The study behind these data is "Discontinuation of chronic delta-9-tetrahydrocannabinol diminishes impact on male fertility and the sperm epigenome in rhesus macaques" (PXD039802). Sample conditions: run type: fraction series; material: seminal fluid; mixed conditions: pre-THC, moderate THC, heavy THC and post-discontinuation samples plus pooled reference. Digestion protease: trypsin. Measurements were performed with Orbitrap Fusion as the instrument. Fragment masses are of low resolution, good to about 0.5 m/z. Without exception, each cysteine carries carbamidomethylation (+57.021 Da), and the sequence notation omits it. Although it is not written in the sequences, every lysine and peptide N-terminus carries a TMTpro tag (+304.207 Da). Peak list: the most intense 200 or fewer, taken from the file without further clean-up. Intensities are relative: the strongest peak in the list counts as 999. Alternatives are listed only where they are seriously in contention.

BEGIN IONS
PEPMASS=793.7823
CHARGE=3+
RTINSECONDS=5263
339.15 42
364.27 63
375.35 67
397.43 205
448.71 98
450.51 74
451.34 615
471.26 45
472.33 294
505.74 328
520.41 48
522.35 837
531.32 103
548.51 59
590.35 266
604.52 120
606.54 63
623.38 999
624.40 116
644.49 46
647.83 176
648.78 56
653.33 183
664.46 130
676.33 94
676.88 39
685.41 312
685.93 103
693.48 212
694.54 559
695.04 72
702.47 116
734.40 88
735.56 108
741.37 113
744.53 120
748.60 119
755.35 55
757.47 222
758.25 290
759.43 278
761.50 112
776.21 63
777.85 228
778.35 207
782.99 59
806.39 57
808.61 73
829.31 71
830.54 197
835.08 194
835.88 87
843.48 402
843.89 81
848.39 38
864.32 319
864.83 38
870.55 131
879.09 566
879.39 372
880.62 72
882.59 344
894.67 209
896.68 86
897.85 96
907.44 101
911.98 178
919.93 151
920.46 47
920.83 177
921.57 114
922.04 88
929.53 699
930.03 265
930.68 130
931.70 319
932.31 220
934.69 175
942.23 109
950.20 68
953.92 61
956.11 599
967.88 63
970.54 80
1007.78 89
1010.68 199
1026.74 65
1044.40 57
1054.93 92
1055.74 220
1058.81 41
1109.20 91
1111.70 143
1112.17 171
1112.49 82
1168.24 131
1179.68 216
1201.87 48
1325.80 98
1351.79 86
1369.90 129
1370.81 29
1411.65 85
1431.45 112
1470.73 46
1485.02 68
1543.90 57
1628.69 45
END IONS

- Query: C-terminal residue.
  Lysine, symbol K.

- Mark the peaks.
  451.34 -> y1, 522.35 -> y2, 623.38 -> y3, 694.54 -> y4, 894.67 -> y6, 685.41 -> y10++, 896.68 -> b5, 448.71 -> b5++, 1010.68 -> b6, 505.74 -> b6++, 1325.80 -> b9, 843.48 -> b12++, 879.09 -> b13++, 929.53 -> b14++, 920.46 -> b14-H2O++, 956.11 -> b15-H2O++, 676.33 -> y10-H2O++ or y4-H2O, 624.40 -> y3 13C

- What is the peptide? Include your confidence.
    VELLHNPAFCSLATAK [0.99]